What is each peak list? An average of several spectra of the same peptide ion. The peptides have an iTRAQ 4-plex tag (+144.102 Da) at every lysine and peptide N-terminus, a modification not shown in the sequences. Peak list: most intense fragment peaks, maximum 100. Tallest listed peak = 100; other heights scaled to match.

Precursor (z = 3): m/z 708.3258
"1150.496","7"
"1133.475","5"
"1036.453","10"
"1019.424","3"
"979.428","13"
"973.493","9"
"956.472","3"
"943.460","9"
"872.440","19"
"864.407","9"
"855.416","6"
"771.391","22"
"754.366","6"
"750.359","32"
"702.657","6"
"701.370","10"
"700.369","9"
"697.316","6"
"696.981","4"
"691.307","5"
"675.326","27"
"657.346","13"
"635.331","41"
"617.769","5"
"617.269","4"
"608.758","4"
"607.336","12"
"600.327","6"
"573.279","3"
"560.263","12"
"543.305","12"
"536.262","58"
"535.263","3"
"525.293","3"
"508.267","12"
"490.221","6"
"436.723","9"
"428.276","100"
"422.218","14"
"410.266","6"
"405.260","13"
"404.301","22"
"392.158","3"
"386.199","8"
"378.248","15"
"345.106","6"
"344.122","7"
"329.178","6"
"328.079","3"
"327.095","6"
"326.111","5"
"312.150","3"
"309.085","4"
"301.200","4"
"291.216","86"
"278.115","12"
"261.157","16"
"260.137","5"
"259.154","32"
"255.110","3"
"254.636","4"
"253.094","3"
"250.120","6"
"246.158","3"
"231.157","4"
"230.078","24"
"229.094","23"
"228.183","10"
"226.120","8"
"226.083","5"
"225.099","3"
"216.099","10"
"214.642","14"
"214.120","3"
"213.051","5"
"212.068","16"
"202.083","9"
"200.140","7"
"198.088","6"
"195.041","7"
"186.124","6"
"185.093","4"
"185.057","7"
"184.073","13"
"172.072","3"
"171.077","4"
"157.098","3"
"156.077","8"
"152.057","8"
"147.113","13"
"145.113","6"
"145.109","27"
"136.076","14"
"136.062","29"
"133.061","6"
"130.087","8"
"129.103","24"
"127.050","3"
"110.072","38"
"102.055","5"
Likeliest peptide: NYNVDNDGNTTNNDHK
Certainty: 99%
Could also be: none in contention
Modifications: only the fixed ones; Chemical formula: C80[13C]6H131N27[15N]2O34; Calculated monoisotopic mass: 2121.9555 Da; Share of listed intensity explained: 65%; Bond coverage: 15 of 15
Fragment ions: 110.072 [H immonium] | 136.076 [Y immonium] | 145.109 [whole tag] | 172.072 [int(GN)] | 186.124 [int(NV-CO)] | 198.088 [int(NT-H2O)] | 202.083 [int(DN-CO)] | 214.120 [int(NV)] | 214.642 [y2++] | 216.099 [int(NT)] | 225.099 [int(DH-CO)] | 229.094 [int(NN)] | 230.078 [int(DN)] | 231.157 [a1+] | 250.120 [int(YN-CO)] | 253.094 [int(DH)] | 259.154 [b1+] | 278.115 [int(YN)] | 291.216 [y1+] | 329.178 [y4++] | 344.122 [int(NND)] | 345.106 [int(DND)] | 386.199 [y5++] | 410.266 [y2-H2O+] | 422.218 [b2+] | 428.276 [y2+] | 436.723 [y6++] | 508.267 [a3+] | 525.293 [y3-H2O+] | 535.263 [y8-H2O++] | 536.262 [b3+] | 543.305 [y3+] | 607.336 [a4+] | 635.331 [b4+] | 657.346 [y4+] | 702.657 [precursor-NH3+++] | 750.359 [b5+] | 754.366 [y5-NH3+] | 771.391 [y5+] | 855.416 [y6-NH3+] | 864.407 [b6+] | 872.440 [y6+] | 973.493 [y7+] | 979.428 [b7+] | 1019.424 [b8-NH3+] | 1036.453 [b8+] | 1133.475 [b9-NH3+] | 1150.496 [b9+]

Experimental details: Biological source: Plasmodium falciparum. The peptide ions were fragmented by HCD.